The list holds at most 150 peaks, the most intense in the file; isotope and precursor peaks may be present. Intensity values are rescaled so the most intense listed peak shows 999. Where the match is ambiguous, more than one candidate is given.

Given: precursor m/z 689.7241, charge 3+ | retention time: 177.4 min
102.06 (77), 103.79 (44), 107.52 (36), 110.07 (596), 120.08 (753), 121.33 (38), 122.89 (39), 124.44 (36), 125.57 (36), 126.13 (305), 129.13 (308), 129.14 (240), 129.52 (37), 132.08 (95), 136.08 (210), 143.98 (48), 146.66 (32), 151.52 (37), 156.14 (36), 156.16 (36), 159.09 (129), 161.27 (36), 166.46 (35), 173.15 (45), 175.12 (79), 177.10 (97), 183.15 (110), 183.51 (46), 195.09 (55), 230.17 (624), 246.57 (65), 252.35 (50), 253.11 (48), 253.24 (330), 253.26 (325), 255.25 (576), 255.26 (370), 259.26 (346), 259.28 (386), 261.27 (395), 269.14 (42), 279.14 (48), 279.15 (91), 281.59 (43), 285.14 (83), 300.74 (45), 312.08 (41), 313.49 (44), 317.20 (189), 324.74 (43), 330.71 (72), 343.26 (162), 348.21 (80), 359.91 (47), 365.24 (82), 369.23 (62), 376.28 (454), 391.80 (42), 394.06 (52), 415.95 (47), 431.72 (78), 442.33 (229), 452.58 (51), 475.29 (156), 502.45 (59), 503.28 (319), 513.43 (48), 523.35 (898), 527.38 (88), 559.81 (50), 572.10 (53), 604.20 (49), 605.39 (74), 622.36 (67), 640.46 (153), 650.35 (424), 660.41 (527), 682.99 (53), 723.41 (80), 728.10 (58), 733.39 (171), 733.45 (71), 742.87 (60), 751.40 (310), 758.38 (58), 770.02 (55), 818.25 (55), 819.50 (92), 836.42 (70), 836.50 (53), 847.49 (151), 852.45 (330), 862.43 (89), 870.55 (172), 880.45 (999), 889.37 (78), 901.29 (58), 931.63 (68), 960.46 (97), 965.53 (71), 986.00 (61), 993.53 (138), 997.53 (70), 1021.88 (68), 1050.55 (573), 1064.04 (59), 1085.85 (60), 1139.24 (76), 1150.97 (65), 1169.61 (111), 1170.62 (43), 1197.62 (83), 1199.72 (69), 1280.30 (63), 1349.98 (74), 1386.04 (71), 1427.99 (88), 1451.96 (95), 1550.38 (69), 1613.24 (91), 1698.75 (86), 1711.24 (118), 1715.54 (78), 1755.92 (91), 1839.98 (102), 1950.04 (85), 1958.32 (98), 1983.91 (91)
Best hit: (tmt)-SWFTEIGFPIHFK(tmt)
Confidence: secure
Formula: C97[13C]8H149N19[15N]2O22 | Backbone bonds with an ion: 11 of 12 | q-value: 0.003 | Protein's organism: Mytilus galloprovincialis | Termini: one end was not made by the enzyme
Labelled peaks: imm(E) = 102.06, imm(H) = 110.07, imm(F) = 120.08, reporter ion = 126.13, reporter ion = 129.13, reporter ion = 129.14, imm(W) = 159.09, whole tag = 230.17, HF internal = 285.14, b1 = 317.20, y3^2 = 330.71, PIH internal = 348.21, y1 = 376.28, a2 = 475.29, b2 = 503.28, y2 = 523.35, a3 = 622.36, b3 = 650.35, y3 = 660.41, a4 = 723.41, b4-H2O = 733.39, b4 = 751.40, a5 = 852.45, b5-H2O = 862.43, y5 = 870.55, b5 = 880.45, a6 = 965.53, b6 = 993.53, b7 = 1050.55, b8 = 1197.62

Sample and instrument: The sample was prepared from Mytilus galloprovincialis. Conditions of this sample: material: oocytes; multiplexed conditions: seawater control, DMSO 1.5 M, ethylene glycol 1.5 M, each cryoprotectant with flash freezing or monitored slow freezing; fraction: 8. enzyme=trypsin. Data were collected on LTQ Orbitrap Elite.